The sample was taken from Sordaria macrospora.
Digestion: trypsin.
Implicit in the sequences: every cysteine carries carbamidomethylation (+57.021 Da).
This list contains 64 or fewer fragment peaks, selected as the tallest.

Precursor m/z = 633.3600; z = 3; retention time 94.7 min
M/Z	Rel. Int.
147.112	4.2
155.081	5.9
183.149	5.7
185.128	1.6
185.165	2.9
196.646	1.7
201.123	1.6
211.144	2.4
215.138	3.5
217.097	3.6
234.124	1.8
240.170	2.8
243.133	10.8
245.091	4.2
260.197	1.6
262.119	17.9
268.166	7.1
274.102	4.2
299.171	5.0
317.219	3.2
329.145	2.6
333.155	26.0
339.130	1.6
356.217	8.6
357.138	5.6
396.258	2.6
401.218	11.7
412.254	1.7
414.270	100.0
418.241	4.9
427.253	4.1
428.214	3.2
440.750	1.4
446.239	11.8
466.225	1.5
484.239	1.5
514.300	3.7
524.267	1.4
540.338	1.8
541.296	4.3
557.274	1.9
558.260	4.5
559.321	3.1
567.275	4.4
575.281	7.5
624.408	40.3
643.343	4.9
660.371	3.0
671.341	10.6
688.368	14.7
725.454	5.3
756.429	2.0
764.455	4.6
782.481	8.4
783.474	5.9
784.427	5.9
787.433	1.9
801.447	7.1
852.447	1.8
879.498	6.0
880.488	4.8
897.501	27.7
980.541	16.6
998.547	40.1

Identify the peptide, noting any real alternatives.
FNAIIELVTN(+0.98)GTPIPGIK
Conf.: 0.99

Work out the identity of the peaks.
y4+ = 414.270 | y6+ = 624.408 | y10+ = 998.547 | y9+ = 897.501 | b3+ = 333.155 | b2+ = 262.119 | y10-H2O+ = 980.541 | b6+ = 688.368 | b4+ = 446.239 | int(IE) = 243.133 | b6-NH3+ = 671.341 | int(IIE) = 356.217 | y8+ = 782.481 | int(IPG) = 268.166 | b7+ = 801.447 | y9-H2O+ = 879.498 | b7-NH3+ = 784.427 | int(PG) = 155.081 | int(PI-CO) = 183.149 | y7+ = 725.454 | int(NAI) = 299.171 | a4+ = 418.241 | y8-H2O+ = 764.455 | y1+ = 147.112 | b2-NH3+ = 245.091 | int(TN(+0.98)G) = 274.102 | int(AIIE) = 427.253 | int(IE-CO) = 215.138 | y3+ = 317.219 | b5+ = 559.321 | a6+ = 660.371 | y4-H2O+ = 396.258 | int(PI) = 211.144 | a2+ = 234.124 | int(NAII) = 412.254 | y2+ = 260.197 | int(AI) = 185.128 | int(VT) = 201.123

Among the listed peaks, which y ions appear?
y1, y2, y3, y4, y6, y7, y8, y9 and y10.

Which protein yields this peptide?
Uncharacterized protein (SMACR_02451, A0A8S8ZND1), residues 165 to 182.

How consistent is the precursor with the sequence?
The theoretical m/z is 633.3593, which gives an error of +1.1 ppm.

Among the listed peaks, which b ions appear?
b2, b3, b4, b5, b6 and b7.